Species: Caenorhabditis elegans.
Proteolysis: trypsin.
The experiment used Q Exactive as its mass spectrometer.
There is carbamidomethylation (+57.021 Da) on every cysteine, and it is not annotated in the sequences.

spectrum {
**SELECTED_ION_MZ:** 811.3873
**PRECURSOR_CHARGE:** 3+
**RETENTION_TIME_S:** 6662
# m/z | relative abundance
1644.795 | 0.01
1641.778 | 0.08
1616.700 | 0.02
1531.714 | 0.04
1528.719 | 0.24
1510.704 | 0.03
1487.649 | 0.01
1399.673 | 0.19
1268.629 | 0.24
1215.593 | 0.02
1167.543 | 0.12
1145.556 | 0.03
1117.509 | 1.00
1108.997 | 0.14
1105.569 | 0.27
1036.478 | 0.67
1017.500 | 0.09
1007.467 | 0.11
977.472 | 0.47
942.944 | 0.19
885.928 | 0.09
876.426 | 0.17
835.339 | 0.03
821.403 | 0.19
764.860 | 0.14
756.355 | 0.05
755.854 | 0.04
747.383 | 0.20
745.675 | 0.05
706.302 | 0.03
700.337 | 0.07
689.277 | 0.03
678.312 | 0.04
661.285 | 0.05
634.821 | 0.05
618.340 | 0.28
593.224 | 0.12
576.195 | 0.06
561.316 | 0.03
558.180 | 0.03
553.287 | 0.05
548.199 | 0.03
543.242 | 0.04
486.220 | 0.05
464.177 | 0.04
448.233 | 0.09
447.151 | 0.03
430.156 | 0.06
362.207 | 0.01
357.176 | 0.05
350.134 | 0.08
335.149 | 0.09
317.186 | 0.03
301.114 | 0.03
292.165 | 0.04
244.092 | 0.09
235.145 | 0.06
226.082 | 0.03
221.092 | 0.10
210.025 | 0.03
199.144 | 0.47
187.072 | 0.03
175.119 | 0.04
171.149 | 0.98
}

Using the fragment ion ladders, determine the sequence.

The neutral mass of the precursor (m/z 811.3873, 3+) is 2431.140 Da.

Reading the y ions from the C-terminus, with water plus a proton (19.018) as the start:
y1 175.119: +156.101 = R
y2 335.149: +160.030 = C(+57.02)
y3 448.233: +113.084 = L/I
y4 561.316: +113.083 = L/I
y5 618.340: +57.024 = G
y6 747.383: +129.043 = E
y7 876.426: +129.043 = E
y8 977.472: +101.046 = T
y9 1105.569: +128.097 = K
y10 1268.629: +163.060 = Y
y11 1399.673: +131.044 = M
y12 1528.719: +129.046 = E
Delta mass, final y ion to intact peptide (MH+): 903.43 = a gap, left open

b ladder as read from the N-terminus, with a proton (1.007) as the base:
b2 199.144: +198.137 = a mass that would fit V + V
b3 362.207: +163.063 = Y

b 362.207 plus y 1528.719 differs from the neutral mass plus two protons by 542.23 = a gap, left open

Sequence with mass gaps: (198.137 Da)Y(542.23 Da)EMYKTEEGLLCR. Any L could be I.

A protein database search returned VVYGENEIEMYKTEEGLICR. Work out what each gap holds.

198.137 Da is VV, whose residues add up to 198.137.
542.23 Da is GENEI, whose residues add up to 542.234.
Calculated mass 2431.140 Da; observed 2431.140 Da.

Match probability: 99%
Ions assigned:
y1: 175.119
y2: 335.149
y3: 448.233
y4: 561.316
y5: 618.340
y6: 747.383
y7: 876.426
y8: 977.472
y9: 1105.569
y9++: 553.287
y10: 1268.629
y10++: 634.821
y11: 1399.673
y11++: 700.337
y12: 1528.719
y12++: 764.860
y13++: 821.403
y14++: 885.928
y15++: 942.944
y16++: 1007.467
y18++: 1117.509
b2: 199.144
b3: 362.207
y12-H2O: 1510.704
y12-H2O++: 755.854
y18-NH3++: 1108.997
a2: 171.149
int GE: 187.072
int YG: 221.092
int EN-H2O: 226.082
int EN: 244.092
int YK: 292.165
int GEN: 301.114
int YGE: 350.134
int NEI: 357.176
int GENE: 430.156
int YGEN: 464.177
int ENEI: 486.220
y12-H2O++ isotope: 756.355